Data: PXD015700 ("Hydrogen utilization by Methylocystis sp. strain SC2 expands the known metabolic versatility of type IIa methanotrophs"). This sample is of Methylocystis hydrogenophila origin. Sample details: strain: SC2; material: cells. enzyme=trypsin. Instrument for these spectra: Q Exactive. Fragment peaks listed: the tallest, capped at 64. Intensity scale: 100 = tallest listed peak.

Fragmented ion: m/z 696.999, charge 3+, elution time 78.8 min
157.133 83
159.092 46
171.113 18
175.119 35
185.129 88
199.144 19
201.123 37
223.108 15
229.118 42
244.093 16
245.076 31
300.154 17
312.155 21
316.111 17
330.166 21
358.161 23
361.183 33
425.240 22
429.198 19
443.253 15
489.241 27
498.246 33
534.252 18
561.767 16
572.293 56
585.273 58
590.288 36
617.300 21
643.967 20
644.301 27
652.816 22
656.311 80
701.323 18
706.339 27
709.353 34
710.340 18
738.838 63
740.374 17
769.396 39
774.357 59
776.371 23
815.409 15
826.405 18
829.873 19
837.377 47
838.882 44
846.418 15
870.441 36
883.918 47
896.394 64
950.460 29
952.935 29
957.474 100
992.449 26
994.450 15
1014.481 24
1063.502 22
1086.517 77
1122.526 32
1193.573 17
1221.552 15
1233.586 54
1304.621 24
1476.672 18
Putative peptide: LALDEAGDAFESTLASHGER - confident, 99%
Elemental formula: C88H137N25O34
Theoretical neutral mass: 2087.9760 Da
Share of listed intensity explained: 63%
Matched peaks: a2 at 157.133, y1 at 175.119, b2 at 185.129, int LD-CO at 201.123, int LD at 229.118, int AGD at 244.093, int DE at 245.076, int ALD at 300.154, int DEA at 316.111, int LDE at 358.161, y3 at 361.183, int ALDE at 429.198, y4 at 498.246, y5 at 585.273, y11++ at 617.300, y12-NH3++ at 644.301, y12++ at 652.816, y6 at 656.311, y13-H2O++ at 701.323, y14++ at 738.838, y7 at 769.396, y15++ at 774.357, y16-H2O++ at 829.873, y16++ at 838.882, y8 at 870.441, y17++ at 896.394, y18++ at 952.935, y9 at 957.474, y10 at 1086.517, y11 at 1233.586, y12 at 1304.621, y14 at 1476.672